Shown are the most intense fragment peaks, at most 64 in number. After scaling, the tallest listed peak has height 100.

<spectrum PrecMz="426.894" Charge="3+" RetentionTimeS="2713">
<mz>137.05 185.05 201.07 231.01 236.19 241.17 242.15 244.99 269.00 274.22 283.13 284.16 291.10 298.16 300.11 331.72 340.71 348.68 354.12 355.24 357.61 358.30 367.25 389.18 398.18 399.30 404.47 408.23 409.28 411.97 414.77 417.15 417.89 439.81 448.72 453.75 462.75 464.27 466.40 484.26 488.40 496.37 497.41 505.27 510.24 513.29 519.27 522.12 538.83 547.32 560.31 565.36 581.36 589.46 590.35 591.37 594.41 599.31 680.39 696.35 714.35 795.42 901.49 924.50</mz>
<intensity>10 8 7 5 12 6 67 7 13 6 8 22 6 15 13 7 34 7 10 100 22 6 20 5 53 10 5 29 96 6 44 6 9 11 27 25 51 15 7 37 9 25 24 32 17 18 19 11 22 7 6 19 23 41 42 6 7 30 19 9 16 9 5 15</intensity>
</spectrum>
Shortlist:
1. VK(+8)DLTDDELGR(+10) - 0.99
Modified residues: a heavy SILAC label on K2 and a heavy SILAC label on R11; Molecular formula: C40[13C]12H89N9[15N]6O21; Explained intensity: 61%; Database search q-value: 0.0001
Fragment matches: 185.05 -> y1 +R(+10), 242.15 -> y2 +G, 355.24 -> y3 +L, 484.26 -> y4 +E, 599.31 -> y5 +D, 300.11 -> y5++, 714.35 -> y6 +D, 357.61 -> y6++, 408.23 -> y7++ +T, 522.12 -> y9++ +DL, 590.35 -> y10++ +K(+8), 236.19 -> b2 +VK(+8), 464.27 -> b4 +DL, 565.36 -> b5 +T, 283.13 -> b5++, 680.39 -> b6 +D, 340.71 -> b6++, 795.42 -> b7 +D, 398.18 -> b7++, 924.50 -> b8 +E, 462.75 -> b8++, 519.27 -> b9++ +L, 696.35 -> y6-H2O, 348.68 -> y6-H2O++, 513.29 -> y9-H2O++, 547.32 -> b5-H2O, 274.22 -> b5-H2O++, 331.72 -> b6-H2O++, 389.18 -> b7-H2O++, 453.75 -> b8-H2O++, 510.24 -> b9-H2O++, 538.83 -> b10-H2O++, 581.36 -> y10-H2O++ or y5-H2O

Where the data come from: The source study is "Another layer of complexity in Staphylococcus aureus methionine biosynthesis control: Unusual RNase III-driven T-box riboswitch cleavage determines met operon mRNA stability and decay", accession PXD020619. Sample species: Staphylococcus aureus subsp. aureus str. Newman. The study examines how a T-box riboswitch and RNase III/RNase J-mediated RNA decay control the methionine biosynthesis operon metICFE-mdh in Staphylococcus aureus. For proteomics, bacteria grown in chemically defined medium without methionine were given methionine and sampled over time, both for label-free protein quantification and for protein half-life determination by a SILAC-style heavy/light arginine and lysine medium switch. Protease used: trypsin. The method of fragmentation was CID. Expect fragment mass errors of up to 0.5 m/z.